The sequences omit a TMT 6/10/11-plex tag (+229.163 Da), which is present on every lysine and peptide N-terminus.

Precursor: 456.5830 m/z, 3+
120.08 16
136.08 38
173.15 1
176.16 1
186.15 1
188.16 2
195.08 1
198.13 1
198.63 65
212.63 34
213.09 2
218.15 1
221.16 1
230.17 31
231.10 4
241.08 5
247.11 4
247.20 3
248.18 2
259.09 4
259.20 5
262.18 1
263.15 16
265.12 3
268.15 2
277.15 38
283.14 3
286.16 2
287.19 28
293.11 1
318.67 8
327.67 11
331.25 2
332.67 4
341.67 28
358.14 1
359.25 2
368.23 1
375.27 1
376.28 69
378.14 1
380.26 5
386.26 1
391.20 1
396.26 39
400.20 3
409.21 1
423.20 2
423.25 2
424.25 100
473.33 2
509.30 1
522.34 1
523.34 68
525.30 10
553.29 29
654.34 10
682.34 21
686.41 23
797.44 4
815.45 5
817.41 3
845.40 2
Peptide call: GHEEYFK
How sure: secure
Next best: -
Mods: only the fixed ones; Elemental formula: C58[13C]8H96N12[15N]2O17; Monoisotopic mass: 1366.7287 Da; Mass error: -1.1 ppm; Taxon: Drosophila melanogaster
Peaks accounted for:
120.08 16 imm F
136.08 38 imm Y
173.15 1 none
176.16 1 none
186.15 1 none
188.16 2 none
195.08 1 none
198.13 1 none
198.63 65 none
212.63 34 b2++
213.09 2 none
218.15 1 none
221.16 1 none
230.17 31 intact tag
231.10 4 internal-EE-CO
241.08 5 internal-EE-H2O
247.11 4 none
247.20 3 none
248.18 2 none
259.09 4 internal-EE
259.20 5 a1
262.18 1 y2++
263.15 16 none
265.12 3 internal-EY-CO
268.15 2 b3-H2O++
277.15 38 b3++
283.14 3 none
286.16 2 none
287.19 28 b1
293.11 1 internal-EY
318.67 8 none
327.67 11 none
331.25 2 none
332.67 4 b4-H2O++
341.67 28 b4++
358.14 1 none
359.25 2 y1-NH3
368.23 1 none
375.27 1 none
376.28 69 y1
378.14 1 none
380.26 5 none
386.26 1 none
391.20 1 none
396.26 39 a2
400.20 3 none
409.21 1 none
423.20 2 b5++
423.25 2 none
424.25 100 b2
473.33 2 none
509.30 1 none
522.34 1 none
523.34 68 y2
525.30 10 a3
553.29 29 b3
654.34 10 a4
682.34 21 b4
686.41 23 y3
797.44 4 y4-H2O
815.45 5 y4
817.41 3 a5
845.40 2 b5

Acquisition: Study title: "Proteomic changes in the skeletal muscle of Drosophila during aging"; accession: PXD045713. organism=Drosophila melanogaster. Sample details: run type: fraction series; strain: w1118; material: thorax (skeletal muscle), male; mixed conditions: age 1 week and 8 weeks; fraction: 10. Peptides were generated by digestion with trypsin. Instrument: Orbitrap Fusion, HCD.